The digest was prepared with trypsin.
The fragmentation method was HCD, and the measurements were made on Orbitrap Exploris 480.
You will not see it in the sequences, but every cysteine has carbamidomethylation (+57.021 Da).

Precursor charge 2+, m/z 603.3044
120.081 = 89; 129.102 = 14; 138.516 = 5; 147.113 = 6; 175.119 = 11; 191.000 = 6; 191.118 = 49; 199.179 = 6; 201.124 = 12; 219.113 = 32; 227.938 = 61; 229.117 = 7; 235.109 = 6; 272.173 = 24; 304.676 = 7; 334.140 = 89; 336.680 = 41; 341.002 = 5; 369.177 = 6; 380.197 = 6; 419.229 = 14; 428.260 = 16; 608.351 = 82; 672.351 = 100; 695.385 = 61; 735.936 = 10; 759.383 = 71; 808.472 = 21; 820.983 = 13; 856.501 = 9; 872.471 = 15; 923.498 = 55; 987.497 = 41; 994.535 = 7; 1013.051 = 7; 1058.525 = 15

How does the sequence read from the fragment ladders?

In neutral form, the 2+ precursor at m/z 603.3044 has a mass of 1204.594 Da.

Reading from the C-terminal end, the y series starts at water plus a proton (19.018):
y1 175.119: +156.101 = R
y2 272.173: +97.054 = P
y ion 428.260: +156.087 = tentatively R, or G + V, order unknown
y ion 672.351: +244.091 = tentatively M(+15.99) + P, order unknown
y ion 759.383: +87.032 = S
y ion 872.471: +113.088 = L/I
y ion 987.497: +115.026 = D
y ion 1058.525: +71.028 = A
Difference between MH+ and the last y ion: 147.08 = F

b series from the N-terminal end, starting value H+ (1.007):
b2 219.113: +218.106 = tentatively A + F, order unknown
b3 334.140: +115.027 = D

Result: FADLS[244.091][156.087]PR, incomplete where a mass is shown. Any L could be I.

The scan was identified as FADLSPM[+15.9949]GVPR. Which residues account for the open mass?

PM[+15.9949] accounts for the 244.091 gap (calc. 244.088).
GV accounts for the 156.087 gap (calc. 156.090).
Whole peptide: calculated 1204.591 Da, measured 1204.594.

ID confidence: 0.99
What each peak is: 120.081 = immonium F, 175.119 = y1+, 191.118 = a2+, 201.124 = internal-LS, 219.113 = b2+, 229.117 = internal-DL, 272.173 = y2+, 334.140 = b3+, 336.680 = y6++, 380.197 = y7++, 428.260 = y4+, 608.351 = y6-CH4SO+, 672.351 = y6+, 695.385 = y7-CH4SO+, 759.383 = y7+, 808.472 = y8-CH4SO+, 872.471 = y8+, 923.498 = y9-CH4SO+, 987.497 = y9+, 994.535 = y10-CH4SO+, 1058.525 = y10+